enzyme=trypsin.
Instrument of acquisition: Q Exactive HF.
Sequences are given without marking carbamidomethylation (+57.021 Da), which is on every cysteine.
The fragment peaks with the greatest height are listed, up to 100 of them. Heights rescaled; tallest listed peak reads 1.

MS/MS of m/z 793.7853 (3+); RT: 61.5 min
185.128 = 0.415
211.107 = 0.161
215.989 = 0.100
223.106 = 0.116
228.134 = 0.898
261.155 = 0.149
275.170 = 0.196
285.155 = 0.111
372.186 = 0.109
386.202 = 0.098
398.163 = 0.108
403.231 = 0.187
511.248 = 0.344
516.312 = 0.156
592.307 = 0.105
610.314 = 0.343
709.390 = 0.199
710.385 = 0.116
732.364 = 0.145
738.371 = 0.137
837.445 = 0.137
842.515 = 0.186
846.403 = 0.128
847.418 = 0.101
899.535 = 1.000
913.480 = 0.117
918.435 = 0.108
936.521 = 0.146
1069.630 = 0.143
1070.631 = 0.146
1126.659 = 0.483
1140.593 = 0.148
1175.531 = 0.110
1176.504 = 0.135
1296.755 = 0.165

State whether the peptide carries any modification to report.
No, nothing to report.

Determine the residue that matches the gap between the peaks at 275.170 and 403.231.
The match is glutamine (Q): gap 128.061, residue mass 128.059.

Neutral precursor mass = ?
Applying (m/z − 1.00728) × 3 yields 2378.334 Da.

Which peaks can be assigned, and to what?
275.170 y3, 403.231 y4, 516.312 y5, 842.515 y8, 899.535 y9, 1069.630 y11, 1126.659 y12, 1296.755 y14, 228.134 b2, 511.248 b5, 738.371 b7, 837.445 b8, 936.521 b9, 1140.593 b11, 386.202 y4-NH3, 211.107 b2-NH3, 710.385 a7, 285.155 GLN internal, 398.163 PGEN internal, 610.314 PGENIV internal, 1070.631 y11 isotope

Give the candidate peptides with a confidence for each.
VQPGENIVVFGLGGIGLNVIQGAK, 99%